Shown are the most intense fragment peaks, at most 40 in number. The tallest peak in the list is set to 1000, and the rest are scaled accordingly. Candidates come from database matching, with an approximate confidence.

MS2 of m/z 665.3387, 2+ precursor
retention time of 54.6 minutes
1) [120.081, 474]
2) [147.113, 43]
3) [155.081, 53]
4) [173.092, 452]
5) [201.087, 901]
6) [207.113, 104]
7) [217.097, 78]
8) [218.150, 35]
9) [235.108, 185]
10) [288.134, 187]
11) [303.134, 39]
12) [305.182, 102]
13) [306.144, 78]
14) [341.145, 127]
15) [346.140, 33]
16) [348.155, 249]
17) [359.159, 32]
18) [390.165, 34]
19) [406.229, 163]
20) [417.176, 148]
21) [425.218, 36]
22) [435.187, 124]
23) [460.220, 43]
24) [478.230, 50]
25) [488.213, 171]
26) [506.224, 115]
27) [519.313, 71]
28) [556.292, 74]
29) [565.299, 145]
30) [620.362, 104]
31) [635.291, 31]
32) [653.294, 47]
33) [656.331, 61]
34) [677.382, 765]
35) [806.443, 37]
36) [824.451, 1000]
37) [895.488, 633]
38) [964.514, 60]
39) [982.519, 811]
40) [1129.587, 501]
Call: AEFSAFGTITSAK
Match probability: 0.99
Not ruled out: none
Mods: none
Molecular formula: C60H92N14O20
Monoisotopic mass: 1328.6612 Da
Precursor error: +1.2 ppm
Matched intensity: 95%
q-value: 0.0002
Measured neutral mass: 1328.663 Da
Labelled peaks:
imm(F): 120.081
y(1): 147.113
a(2): 173.092
b(2): 201.087
internal FS-28: 207.113
internal FS-18: 217.097
y(2): 218.150
internal FS: 235.108
internal FSA-18: 288.134
y(3): 305.182
internal FSA: 306.144
b(3): 348.155
y(4): 406.229
b(4)-18: 417.176
b(4): 435.187
a(5): 478.230
b(5)-18: 488.213
b(5): 506.224
y(5): 519.313
y(11)-18(2+): 556.292
y(11)(2+): 565.299
y(6): 620.362
b(6): 653.294
precursor-18(2+): 656.331
y(7): 677.382
y(8)-18: 806.443
y(8): 824.451
y(9): 895.488
y(10)-18: 964.514
y(10): 982.519
y(11): 1129.587

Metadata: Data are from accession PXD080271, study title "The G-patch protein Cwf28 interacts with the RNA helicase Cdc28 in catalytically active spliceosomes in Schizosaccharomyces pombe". The sample originates from Schizosaccharomyces pombe. Sample details: strain: h- cwf28-TAP::KanMX4; genotype: Cwf28 C-terminally TAP-tagged; material: tandem affinity purification eluate from cells; treatment: bait: Cwf28-TAP; medium: YE + 5S, 32 °C; extract: tandem affinity purification, tryptic digest. Enzyme used for proteolysis: trypsin. The measurements used LTQ Orbitrap Elite as the mass spectrometer and HCD for fragmentation.